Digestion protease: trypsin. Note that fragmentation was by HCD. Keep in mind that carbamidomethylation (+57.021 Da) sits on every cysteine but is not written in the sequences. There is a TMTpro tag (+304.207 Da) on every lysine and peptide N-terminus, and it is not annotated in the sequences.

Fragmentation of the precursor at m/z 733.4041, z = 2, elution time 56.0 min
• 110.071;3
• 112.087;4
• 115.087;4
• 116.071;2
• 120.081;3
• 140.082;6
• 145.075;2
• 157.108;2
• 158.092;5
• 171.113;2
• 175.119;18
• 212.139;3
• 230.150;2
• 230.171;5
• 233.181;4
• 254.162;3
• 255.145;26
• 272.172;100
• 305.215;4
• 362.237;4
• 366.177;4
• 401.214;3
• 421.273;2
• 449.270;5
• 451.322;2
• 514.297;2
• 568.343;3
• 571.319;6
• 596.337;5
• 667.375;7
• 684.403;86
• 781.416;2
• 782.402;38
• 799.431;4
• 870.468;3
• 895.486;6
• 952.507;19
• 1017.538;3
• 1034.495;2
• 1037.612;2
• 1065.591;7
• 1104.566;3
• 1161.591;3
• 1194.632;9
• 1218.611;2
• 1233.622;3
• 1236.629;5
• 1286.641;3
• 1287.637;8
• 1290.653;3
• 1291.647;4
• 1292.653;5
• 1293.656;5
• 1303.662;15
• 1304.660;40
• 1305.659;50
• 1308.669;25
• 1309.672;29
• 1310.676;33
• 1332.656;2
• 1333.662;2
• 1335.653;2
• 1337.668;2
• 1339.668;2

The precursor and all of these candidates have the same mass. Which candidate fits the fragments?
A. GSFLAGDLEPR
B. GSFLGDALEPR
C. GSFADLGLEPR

Option: C; peptide: GSFADLGLEPR.

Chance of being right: 99%
Interpreted peaks:
m/z 112.087: imm R-NH3
m/z 120.081: imm F
m/z 157.108: y1-H2O+
m/z 158.092: y1-NH3+
m/z 171.113: internal LG
m/z 175.119: y1+
m/z 254.162: y2-H2O+
m/z 255.145: y2-NH3+
m/z 272.172: y2+
m/z 305.215: whole tag
m/z 362.237: b1+
m/z 401.214: y3+
m/z 421.273: a2+
m/z 449.270: b2+
m/z 514.297: y4+
m/z 568.343: a3+
m/z 571.319: y5+
m/z 596.337: b3+
m/z 667.375: b4+
m/z 684.403: y6+
m/z 781.416: y7-H2O+
m/z 782.402: b5+
m/z 799.431: y7+
m/z 870.468: y8+
m/z 895.486: b6+
m/z 952.507: b7+
m/z 1017.538: y9+
m/z 1065.591: b8+
m/z 1104.566: y10+
m/z 1194.632: b9+